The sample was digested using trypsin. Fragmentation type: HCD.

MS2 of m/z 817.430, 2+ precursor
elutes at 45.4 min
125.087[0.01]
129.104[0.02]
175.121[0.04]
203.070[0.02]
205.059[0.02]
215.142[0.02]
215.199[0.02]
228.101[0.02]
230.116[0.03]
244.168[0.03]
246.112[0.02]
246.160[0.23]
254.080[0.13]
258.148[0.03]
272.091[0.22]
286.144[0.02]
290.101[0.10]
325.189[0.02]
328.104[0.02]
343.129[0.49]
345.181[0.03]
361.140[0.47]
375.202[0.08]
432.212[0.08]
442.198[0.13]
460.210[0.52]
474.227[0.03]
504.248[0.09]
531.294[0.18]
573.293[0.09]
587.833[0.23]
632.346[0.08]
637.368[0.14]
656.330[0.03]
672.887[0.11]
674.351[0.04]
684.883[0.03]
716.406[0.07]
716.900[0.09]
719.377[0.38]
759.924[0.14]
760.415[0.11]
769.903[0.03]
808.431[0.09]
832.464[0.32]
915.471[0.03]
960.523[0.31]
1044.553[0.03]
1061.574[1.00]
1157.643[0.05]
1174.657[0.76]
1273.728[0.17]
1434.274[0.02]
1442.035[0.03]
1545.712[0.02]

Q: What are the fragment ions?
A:
* 175.12 = y1
* 246.16 = y2
* 375.20 = y3
* 504.25 = y4
* 632.35 = y5
* 719.38 = y6
* 832.46 = y7
* 960.52 = y8
* 1061.57 = y9
* 531.29 = y9++
* 1174.66 = y10
* 587.83 = y10++
* 1273.73 = y11
* 637.37 = y11++
* 672.89 = y12++
* 716.41 = y13++
* 759.92 = y14++
* 203.07 = b2
* 290.10 = b3
* 361.14 = b4
* 460.21 = b5
* 573.29 = b6
* 674.35 = b7
* 1044.55 = y9-NH3
* 272.09 = b3-H2O
* 343.13 = b4-H2O
* 442.20 = b5-H2O
* 656.33 = b7-H2O
* 432.21 = a5
* 808.43 = parent-H2O++
* 215.14 = int(IT)
* 228.10 = int(SSA-H2O)
* 230.12 = int(TQ)
* 246.11 = int(SSA)
* 258.15 = int(KE)
* 345.18 = int(SKE)
* 474.23 = int(SKEE)

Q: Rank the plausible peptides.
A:
#1 DSSAVITQISKEEAR (confident)

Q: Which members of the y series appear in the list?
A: y1, y2, y3, y4, y5, y6, y7, y8, y9, y10, y11, y12, y13 and y14.

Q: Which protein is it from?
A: Carboxy-terminal domain RNA polymerase II polypeptide A small phosphatase 1 (CTDSP1, Q9GZU7), residues 2 to 16.

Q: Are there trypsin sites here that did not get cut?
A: 1, located after K11.

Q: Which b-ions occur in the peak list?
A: b2, b3, b4, b5, b6 and b7.